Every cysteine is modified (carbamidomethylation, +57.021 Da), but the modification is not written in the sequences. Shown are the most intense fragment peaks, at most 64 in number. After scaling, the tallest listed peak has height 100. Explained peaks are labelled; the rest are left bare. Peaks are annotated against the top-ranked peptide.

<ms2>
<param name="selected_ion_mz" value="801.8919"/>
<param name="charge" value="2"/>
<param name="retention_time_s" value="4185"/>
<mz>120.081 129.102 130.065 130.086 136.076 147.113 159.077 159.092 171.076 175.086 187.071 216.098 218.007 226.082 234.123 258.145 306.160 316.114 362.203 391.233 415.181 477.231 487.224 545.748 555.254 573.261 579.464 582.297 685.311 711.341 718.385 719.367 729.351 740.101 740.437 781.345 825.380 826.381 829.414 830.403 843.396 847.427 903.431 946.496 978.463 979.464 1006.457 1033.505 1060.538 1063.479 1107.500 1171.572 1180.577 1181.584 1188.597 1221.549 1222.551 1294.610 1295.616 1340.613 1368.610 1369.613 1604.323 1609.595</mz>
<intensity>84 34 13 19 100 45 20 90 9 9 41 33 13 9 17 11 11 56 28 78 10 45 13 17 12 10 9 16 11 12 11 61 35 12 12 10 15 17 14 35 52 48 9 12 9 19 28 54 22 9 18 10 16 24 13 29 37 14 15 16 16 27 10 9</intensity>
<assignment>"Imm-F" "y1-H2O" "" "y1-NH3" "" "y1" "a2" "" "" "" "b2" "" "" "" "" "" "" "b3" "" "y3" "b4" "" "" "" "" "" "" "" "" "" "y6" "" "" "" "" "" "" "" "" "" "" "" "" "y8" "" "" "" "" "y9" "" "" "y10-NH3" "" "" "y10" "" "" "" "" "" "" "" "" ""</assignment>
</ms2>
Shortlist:
1. DAEVQNDINNVPFK	secure, 99%
Calculated mass: 1601.7686 Da
Precursor mass error: +0.4 ppm
Cleavages seen: 8 of 13
Source protein: Iron-sulfur cluster biogenesis chaperone, mitochondrial (A0A0F7SJ87)
Observed mass: 1601.769 Da
Order taken from the database: D1-A2, D7-I8, N9-V11, P12-F13

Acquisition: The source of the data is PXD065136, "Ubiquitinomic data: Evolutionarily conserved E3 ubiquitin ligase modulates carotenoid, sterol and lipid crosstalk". Organism(s): Phaffia rhodozyma. The sample: strain: CBS 6938; genotype: wild type; material: cells; time: 12 h culture; extract: K-ε-GG ubiquitin remnant peptide enrichment. For digestion, trypsin was used. Mass spectrometer: Q Exactive HF-X. Fragmentation method: HCD.